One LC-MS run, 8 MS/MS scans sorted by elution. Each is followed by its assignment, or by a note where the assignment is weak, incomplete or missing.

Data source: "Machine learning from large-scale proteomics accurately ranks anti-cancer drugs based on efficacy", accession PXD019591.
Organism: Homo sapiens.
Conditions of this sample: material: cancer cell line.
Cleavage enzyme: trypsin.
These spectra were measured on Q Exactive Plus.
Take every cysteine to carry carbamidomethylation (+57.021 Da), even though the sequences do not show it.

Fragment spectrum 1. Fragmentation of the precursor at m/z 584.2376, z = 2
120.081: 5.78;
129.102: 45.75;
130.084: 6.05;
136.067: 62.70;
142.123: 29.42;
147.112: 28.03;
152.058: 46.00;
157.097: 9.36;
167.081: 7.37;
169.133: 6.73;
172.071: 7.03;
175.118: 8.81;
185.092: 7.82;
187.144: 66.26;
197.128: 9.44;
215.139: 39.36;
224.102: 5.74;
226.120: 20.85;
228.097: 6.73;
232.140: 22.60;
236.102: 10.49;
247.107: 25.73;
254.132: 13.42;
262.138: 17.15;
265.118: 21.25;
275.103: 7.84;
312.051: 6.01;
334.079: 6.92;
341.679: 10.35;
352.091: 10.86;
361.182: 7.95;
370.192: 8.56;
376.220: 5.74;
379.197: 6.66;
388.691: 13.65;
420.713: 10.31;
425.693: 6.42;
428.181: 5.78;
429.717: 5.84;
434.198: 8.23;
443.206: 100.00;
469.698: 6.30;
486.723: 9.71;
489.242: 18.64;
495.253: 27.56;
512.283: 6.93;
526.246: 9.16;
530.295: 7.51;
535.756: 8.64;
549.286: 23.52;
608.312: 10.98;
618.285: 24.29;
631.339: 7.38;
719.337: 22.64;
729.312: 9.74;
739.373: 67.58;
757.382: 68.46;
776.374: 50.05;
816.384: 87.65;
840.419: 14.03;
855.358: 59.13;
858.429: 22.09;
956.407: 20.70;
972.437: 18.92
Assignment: PSS[Phospho]PTEQEGR (firm, 99%)
Ion assignments:
157.097  a2
167.081  b2-H2O
175.118  y1
185.092  b2
232.140  y2
334.079  b3-H2O
352.091  b3
361.182  y3
443.206  y8-H3PO4 2+
486.723  y9-H3PO4 2+
489.242  y4
618.285  y5
719.337  y6
816.384  y7
972.437  y9-H3PO4

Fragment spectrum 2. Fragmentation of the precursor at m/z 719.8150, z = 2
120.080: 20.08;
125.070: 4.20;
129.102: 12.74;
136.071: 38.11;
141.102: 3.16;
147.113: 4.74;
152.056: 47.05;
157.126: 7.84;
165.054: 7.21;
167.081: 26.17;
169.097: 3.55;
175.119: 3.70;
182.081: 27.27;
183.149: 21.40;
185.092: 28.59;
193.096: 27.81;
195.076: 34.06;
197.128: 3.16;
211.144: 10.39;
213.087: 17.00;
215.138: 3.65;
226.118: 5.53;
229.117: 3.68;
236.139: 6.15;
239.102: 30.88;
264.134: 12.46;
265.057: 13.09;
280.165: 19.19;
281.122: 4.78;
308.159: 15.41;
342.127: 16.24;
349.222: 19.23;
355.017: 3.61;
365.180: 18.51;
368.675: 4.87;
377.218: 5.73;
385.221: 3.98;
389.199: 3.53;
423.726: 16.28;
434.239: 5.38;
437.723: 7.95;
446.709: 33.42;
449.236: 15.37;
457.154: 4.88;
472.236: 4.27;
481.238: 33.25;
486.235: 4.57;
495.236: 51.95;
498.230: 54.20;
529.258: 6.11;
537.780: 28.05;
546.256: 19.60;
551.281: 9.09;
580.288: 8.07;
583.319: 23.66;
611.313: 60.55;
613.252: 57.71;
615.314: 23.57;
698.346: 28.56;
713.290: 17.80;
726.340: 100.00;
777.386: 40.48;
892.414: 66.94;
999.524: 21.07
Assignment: DPEDRIPS[Phospho]PLGY (firm, 99%)
Ion assignments:
182.081  y1
183.149  internal IP-CO
185.092  a2
195.076  b2-H2O
211.144  internal IP
213.087  b2
239.102  y2
265.057  internal PS[Phospho]
342.127  b3
385.221  internal DRI
446.709  b8-H3PO4 2+
449.236  y4
457.154  b4
495.236  b9-H3PO4 2+
498.230  internal PEDR
580.288  b11-H3PO4 2+
611.313  internal PEDRI
613.252  b5
615.314  y6-H3PO4
698.346  a6
713.290  y6
726.340  b6
892.414  b8-H3PO4
999.524  y9-H3PO4

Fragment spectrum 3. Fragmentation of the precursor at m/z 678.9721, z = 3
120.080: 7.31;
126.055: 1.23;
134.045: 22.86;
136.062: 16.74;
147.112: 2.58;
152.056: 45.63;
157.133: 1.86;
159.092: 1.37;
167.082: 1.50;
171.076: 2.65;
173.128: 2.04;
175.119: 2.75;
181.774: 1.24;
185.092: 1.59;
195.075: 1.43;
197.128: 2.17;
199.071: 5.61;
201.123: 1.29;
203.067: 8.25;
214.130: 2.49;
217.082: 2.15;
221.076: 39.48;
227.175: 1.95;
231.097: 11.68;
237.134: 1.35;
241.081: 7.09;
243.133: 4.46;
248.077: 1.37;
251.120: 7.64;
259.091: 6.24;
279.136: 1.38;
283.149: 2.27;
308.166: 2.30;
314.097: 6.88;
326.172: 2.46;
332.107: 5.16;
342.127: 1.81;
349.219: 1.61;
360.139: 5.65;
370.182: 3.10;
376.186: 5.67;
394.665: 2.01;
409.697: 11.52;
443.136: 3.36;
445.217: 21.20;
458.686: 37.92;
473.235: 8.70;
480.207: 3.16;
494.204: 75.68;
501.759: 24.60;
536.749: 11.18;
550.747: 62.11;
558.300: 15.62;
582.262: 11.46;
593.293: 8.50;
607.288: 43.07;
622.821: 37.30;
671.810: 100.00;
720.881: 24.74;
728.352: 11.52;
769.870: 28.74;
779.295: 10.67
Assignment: RGSS[Phospho]PDVHALLEITEESD (fair, 70%); alternatively RGS[Phospho]SPDVHALLEITEESD (speculative, 25%)
Positional isomers that this scan does not fully resolve.
Ion assignments, assuming the first:
134.045  y1
199.071  internal ES-H2O
203.067  y2-H2O
214.130  b2
217.082  internal ES
221.076  y2
227.175  internal LL
231.097  internal TE
237.134  internal VH
241.081  internal EE-H2O
243.133  internal LE
259.091  internal EE
283.149  b3-H2O
332.107  y3-H2O
342.127  internal TEE-H2O
360.139  internal TEE
370.182  b4-H3PO4
409.697  b8-H3PO4 2+
445.217  b9-H3PO4 2+
458.686  b8 2+
494.204  b9 2+
501.759  b10-H3PO4 2+
550.747  b10 2+
558.300  b11-H3PO4 2+
582.262  b6-H3PO4
607.288  b11 2+
622.821  b12-H3PO4 2+
671.810  b12 2+
728.352  b13 2+
769.870  b14-H2O 2+

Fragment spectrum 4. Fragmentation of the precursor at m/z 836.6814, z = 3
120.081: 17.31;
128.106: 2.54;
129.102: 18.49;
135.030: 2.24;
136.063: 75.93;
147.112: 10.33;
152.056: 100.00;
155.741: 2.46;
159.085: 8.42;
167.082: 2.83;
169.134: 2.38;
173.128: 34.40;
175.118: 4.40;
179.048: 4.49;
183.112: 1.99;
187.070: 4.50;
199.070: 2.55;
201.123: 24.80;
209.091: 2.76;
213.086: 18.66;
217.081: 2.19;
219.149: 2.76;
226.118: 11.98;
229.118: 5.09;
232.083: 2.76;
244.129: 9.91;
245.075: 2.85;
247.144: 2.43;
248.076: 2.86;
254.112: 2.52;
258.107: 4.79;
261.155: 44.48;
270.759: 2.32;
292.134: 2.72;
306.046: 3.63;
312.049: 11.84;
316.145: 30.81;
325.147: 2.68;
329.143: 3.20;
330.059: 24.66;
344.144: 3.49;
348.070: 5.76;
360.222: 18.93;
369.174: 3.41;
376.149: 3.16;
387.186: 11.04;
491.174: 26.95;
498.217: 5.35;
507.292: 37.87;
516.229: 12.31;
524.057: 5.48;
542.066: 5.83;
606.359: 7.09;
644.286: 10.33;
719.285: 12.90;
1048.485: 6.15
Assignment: SLDAEQPDYDLDS[Phospho]EDEVFVNK (good, 95%)
Ion assignments:
120.081  imm F
129.102  y1-H2O
147.112  y1
173.128  a2
183.112  b2-H2O
187.070  internal DA
201.123  b2
213.086  internal PD
217.081  internal ED-CO
219.149  internal VF-CO
226.118  internal QP
229.118  internal LD
244.129  y2-NH3
245.075  internal ED
247.144  internal VF
258.107  internal EQ
261.155  y2
329.143  internal AEQ
344.144  internal DLD
360.222  y3
369.174  b4-H2O
376.149  internal PDY
387.186  b4
491.174  internal PDYD
498.217  b5-H2O
507.292  y4
516.229  b5
606.359  y5
644.286  b6
719.285  internal PDYDLD
1048.485  y9-H3PO4

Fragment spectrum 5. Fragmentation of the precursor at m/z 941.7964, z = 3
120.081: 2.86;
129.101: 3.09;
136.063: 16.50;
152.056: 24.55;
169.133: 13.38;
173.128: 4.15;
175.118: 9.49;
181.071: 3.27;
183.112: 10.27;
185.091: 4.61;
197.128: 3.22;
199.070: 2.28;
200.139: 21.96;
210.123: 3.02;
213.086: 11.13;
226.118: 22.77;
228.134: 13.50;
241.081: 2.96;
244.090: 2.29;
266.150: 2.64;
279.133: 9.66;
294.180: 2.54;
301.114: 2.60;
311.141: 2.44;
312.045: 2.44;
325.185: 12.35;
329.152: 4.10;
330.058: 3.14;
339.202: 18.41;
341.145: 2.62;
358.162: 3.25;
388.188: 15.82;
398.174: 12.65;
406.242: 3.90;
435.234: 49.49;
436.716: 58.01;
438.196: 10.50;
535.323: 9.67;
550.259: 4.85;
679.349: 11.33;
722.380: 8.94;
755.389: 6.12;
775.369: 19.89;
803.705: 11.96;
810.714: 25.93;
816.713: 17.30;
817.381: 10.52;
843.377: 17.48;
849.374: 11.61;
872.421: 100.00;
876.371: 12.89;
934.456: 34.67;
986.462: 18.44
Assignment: QVPVPQLPVQSATS[Phospho]PDLNPPQDPYR (fair, 70%); alternatively QVPVPQLPVQSAT[Phospho]SPDLNPPQDPYR (speculative, 10%); alternatively QVPVPQLPVQS[Phospho]ATSPDLNPPQDPYR (speculative, 5%)
Positional isomers that this scan does not fully resolve.
Ion assignments, assuming the first:
169.133  internal VP-CO
175.118  y1
185.091  internal PD-CO
197.128  internal VP
200.139  a2
210.123  b2-H2O
213.086  internal PD
226.118  internal PQ
228.134  b2
244.090  internal QD
294.180  internal PVP
325.185  b3
339.202  internal PQL
341.145  internal PQD
388.188  y6 2+
406.242  b4-H2O
435.234  y3
436.716  y7 2+
438.196  internal PPQD
535.323  internal PVPQL
550.259  y4
775.369  y6
872.421  y7
986.462  y8

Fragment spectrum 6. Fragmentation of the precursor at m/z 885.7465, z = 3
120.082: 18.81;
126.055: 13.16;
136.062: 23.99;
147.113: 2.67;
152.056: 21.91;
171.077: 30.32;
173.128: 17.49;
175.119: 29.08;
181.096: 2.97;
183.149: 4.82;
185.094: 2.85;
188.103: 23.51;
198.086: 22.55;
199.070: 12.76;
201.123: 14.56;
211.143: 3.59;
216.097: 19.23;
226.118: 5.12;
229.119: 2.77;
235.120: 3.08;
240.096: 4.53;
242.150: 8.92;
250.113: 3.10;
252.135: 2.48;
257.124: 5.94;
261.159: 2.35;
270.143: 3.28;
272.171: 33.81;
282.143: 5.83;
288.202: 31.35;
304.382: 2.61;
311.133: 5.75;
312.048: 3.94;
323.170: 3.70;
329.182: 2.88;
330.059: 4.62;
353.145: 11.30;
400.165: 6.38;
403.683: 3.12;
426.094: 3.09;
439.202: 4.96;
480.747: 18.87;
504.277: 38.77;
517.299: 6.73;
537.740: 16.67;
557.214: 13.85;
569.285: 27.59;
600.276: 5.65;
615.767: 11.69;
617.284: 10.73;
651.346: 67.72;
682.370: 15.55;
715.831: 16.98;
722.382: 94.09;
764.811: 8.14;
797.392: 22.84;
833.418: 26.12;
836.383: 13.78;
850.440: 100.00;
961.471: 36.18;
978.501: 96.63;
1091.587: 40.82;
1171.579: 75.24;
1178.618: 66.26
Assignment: QSPGMNLSHSAS[Phospho]SLSLQQAFSELR (speculative, 30%); alternatively QSPGMNLSHSASS[Phospho]LSLQQAFSELR (speculative, 25%); alternatively QSPGMNLSHS[Phospho]ASSLSLQQAFSELR (speculative, 20%); alternatively QSPGMNLS[Phospho]HSASSLSLQQAFSELR (speculative, 15%)
Positional isomers that this scan does not fully resolve.
Ion assignments, assuming the first:
120.082  imm F
173.128  internal LS-CO
175.119  y1
188.103  a2
198.086  b2-H2O
199.070  b2-NH3
201.123  internal LS
216.097  b2
242.150  internal LQ
257.124  internal QQ
288.202  y2
329.182  internal SLQ
353.145  b4-NH3
400.165  internal PGMN
480.747  y8-H2O 2+
504.277  y4
600.276  internal PGMNLS
651.346  y5
722.382  y6
833.418  y7-NH3
850.440  y7
961.471  y8-NH3
978.501  y8
1091.587  y9
1171.579  y22-H3PO4 2+
1178.618  y10

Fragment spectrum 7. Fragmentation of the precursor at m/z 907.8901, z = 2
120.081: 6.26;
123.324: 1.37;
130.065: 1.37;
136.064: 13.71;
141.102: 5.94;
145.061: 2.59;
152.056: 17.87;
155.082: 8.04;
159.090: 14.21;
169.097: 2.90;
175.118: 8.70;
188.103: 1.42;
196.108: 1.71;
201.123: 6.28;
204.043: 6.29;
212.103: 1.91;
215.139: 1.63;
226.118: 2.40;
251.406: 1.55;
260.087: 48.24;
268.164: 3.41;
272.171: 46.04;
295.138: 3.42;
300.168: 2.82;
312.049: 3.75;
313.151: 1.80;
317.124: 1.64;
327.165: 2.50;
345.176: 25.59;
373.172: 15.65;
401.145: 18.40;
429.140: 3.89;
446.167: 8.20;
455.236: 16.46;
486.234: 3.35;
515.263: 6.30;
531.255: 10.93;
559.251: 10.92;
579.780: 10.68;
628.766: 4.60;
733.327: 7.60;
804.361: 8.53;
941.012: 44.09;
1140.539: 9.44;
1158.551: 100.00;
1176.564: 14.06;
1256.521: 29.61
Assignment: SGDIWPGLSAYDNS[Phospho]PR (good, 90%)
Ion assignments:
145.061  b2
155.082  internal PG
159.090  imm W
175.118  y1
201.123  internal LS
260.087  b3
268.164  internal PGL
272.171  y2
300.168  internal IW
345.176  a4
373.172  b4
455.236  y4-H3PO4
531.255  y10-H3PO4 2+
559.251  b5
579.780  y11-H3PO4 2+
628.766  y11 2+
733.327  y6-H3PO4
804.361  y7-H3PO4
1158.551  y11-H3PO4
1256.521  y11

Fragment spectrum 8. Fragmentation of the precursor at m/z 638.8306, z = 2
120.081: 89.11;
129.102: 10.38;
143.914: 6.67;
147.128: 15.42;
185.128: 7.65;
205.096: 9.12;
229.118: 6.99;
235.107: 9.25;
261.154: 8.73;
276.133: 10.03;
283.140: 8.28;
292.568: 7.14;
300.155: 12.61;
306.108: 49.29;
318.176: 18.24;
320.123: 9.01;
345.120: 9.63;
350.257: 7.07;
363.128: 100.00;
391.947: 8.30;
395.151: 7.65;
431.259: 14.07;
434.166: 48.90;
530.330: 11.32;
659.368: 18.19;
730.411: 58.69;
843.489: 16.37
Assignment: [Carbamyl]-DFGAIAEVIGNK (good, 90%)
Ion assignments:
120.081  imm F
129.102  y1-H2O
185.128  internal AI
205.096  internal FG
229.118  internal EV
261.154  y2
276.133  internal FGA
300.155  internal AEV
306.108  b2
318.176  y3
345.120  b3-H2O
363.128  b3
431.259  y4
434.166  b4
530.330  y5
659.368  y6
730.411  y7
843.489  y8